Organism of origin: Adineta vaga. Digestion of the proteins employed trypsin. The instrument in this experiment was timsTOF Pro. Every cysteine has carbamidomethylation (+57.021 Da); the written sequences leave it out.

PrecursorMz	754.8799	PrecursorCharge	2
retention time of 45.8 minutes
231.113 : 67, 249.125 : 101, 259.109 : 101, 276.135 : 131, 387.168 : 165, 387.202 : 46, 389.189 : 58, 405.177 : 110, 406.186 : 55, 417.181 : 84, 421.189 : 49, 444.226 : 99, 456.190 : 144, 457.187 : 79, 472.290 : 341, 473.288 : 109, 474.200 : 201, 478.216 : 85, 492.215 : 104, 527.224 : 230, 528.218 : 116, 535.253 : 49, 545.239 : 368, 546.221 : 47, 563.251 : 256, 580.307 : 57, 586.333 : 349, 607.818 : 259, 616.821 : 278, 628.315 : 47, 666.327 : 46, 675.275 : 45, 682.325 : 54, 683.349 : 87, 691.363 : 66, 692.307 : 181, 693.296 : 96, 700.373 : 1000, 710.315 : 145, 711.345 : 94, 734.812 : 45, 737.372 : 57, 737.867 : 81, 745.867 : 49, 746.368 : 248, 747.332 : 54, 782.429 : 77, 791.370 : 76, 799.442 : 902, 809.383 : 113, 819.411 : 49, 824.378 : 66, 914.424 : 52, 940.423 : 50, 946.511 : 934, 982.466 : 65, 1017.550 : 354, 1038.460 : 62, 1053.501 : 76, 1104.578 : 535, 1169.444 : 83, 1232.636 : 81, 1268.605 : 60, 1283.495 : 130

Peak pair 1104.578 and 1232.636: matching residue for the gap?
The step is 128.058; glutamine (Q) has residue mass 128.059 and matches it.

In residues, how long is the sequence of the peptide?
A total of 13 residues.

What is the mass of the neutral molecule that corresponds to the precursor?
Result 1507.745 Da; calc: (m/z − 1.00728) × 2.

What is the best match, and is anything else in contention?
1. EFQSAFVNNPTVR 0.99

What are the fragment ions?
249.125 is a2, 259.109 is b2-H2O, 276.135 is internal-FQ, 387.168 is b3-H2O, 405.177 is b3, 472.290 is y4, 474.200 is b4-H2O, 492.215 is b4, 535.253 is a5, 545.239 is b5-H2O, 546.221 is b5-NH3, 563.251 is b5, 586.333 is y5, 607.818 is y11-H2O++, 616.821 is y11++, 682.325 is a6, 683.349 is y6-NH3, 692.307 is b6-H2O, 693.296 is b6-NH3, 700.373 is y6, 710.315 is b6, 745.867 is parent-H2O++, 746.368 is parent-NH3++, 791.370 is b7-H2O, 799.442 is y7, 809.383 is b7, 946.511 is y8, 1017.550 is y9, 1104.578 is y10, 1232.636 is y11